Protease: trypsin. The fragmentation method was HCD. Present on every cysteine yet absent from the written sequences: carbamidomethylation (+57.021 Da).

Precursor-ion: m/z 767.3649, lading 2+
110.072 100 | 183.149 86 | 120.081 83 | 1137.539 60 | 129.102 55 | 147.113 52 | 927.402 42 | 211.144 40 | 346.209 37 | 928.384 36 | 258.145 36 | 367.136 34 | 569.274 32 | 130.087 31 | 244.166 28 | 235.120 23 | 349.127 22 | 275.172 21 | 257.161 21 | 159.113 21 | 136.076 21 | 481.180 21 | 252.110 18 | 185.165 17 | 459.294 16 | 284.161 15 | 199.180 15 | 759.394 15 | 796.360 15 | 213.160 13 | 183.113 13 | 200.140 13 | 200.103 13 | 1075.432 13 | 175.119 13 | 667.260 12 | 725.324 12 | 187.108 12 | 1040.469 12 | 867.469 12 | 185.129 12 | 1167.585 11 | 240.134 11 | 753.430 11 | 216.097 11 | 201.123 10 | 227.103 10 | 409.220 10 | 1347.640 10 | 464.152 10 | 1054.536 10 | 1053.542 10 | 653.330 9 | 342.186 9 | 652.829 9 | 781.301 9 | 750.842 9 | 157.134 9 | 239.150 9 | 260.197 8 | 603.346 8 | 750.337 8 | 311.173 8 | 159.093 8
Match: DNHNWNFFLAQK (99%)
Formula: C71H96N20O19
Calculated mass: 1532.7161 Da
Mass error: -0.5 ppm
Intensity explained: 53%
Measured neutral mass: 1532.715 Da
What each peak is: imm. H = 110.072, imm. F = 120.081, y1-H2O = 129.102, y1-NH3 = 130.087, y1 = 147.113, int LA-CO = 157.134, imm. W = 159.093, int LA = 185.129, int AQ = 200.103, int NH = 252.110, y2-H2O = 257.161, y2-NH3 = 258.145, y2 = 275.172, y3 = 346.209, b3-H2O = 349.127, b3 = 367.136, y4 = 459.294, b4-NH3 = 464.152, b4 = 481.180, y10(2+) = 652.829, y10(2+) iso1 = 653.330, b5 = 667.260, y6 = 753.430, b6 = 781.301, y7 = 867.469, b7 = 928.384, y8 = 1053.542, b8 = 1075.432, y9 = 1167.585